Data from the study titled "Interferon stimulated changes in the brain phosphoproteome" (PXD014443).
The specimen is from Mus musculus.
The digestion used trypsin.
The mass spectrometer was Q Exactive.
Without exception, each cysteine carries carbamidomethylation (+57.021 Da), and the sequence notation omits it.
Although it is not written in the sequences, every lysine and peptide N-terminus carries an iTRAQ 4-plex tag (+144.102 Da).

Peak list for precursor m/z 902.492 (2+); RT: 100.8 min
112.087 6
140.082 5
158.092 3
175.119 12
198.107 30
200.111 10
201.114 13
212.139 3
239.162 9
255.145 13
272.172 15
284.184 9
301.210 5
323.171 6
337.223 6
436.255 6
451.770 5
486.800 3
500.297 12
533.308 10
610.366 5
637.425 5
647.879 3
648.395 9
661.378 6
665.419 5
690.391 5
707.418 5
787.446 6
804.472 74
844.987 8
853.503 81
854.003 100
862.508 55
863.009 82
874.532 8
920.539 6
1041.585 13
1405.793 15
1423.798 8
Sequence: RPGPLPAS(ph)PPPQLPR 0.99
PTMs: phosphorylation on S8 | Monoisotopic mass: 1802.9678 Da | Observed mass: 1802.969 Da
Labelled peaks:
112.087 6 R-NH3 immonium
140.082 5 ?
158.092 3 y1-NH3
175.119 12 y1
198.107 30 ?
200.111 10 ?
201.114 13 ?
212.139 3 ?
239.162 9 ?
255.145 13 y2-NH3
272.172 15 y2
284.184 9 ?
301.210 5 b1
323.171 6 internal PPQ
337.223 6 ?
436.255 6 internal PPQL
451.770 5 b8-H3PO4++
486.800 3 ?
500.297 12 b9-H3PO4++
533.308 10 internal PPPQL
610.366 5 y5
637.425 5 a5
647.879 3 ?
648.395 9 b5-NH3
661.378 6 b12-H3PO4++
665.419 5 b5
690.391 5 y6-NH3
707.418 5 y6
787.446 6 y7-NH3
804.472 74 y7
844.987 8 ?
853.503 81 p-H3PO4++
854.003 100 p-H3PO4++ 13C
862.508 55 ?
863.009 82 ?
874.532 8 ?
920.539 6 ?
1041.585 13 y10-H3PO4
1405.793 15 y14-H3PO4
1423.798 8 ?